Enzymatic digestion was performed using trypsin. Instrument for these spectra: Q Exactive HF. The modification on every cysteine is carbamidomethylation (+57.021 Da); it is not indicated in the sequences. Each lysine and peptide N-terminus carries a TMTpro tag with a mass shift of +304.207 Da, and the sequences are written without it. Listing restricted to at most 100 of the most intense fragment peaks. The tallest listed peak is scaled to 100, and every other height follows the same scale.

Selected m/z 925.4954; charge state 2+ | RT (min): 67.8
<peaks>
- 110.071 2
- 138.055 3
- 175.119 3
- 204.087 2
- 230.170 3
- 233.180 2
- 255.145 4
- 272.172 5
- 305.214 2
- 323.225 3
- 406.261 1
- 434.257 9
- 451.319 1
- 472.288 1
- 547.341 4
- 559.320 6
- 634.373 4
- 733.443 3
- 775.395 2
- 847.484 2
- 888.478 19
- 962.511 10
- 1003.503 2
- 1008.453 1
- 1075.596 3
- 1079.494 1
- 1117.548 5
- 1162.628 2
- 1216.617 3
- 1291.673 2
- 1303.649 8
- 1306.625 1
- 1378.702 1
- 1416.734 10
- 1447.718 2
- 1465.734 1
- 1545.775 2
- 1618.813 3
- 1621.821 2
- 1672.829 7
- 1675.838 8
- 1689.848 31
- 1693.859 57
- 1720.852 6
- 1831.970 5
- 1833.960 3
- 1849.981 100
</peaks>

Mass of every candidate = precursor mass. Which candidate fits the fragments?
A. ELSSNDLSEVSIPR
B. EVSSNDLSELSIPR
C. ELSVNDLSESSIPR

It is C, ELSVNDLSESSIPR. Compare the matched b and y ions: 12 for A, 8 for B and 22 for C.

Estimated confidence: secure, 99%
Ions assigned:
175.12	y1
255.15	y2-NH3
272.17	y2
305.21	cleaved tag
406.26	a1
434.26	b1
472.29	y4
547.34	b2
559.32	y5
634.37	b3
733.44	b4
775.40	y7
847.48	b5
888.48	y8
962.51	b6
1003.50	y9
1075.60	b7
1117.55	y10
1162.63	b8
1216.62	y11
1291.67	b9
1303.65	y12
1378.70	b10
1416.73	y13
1447.72	b11-H2O
1465.73	b11
1849.98	precursor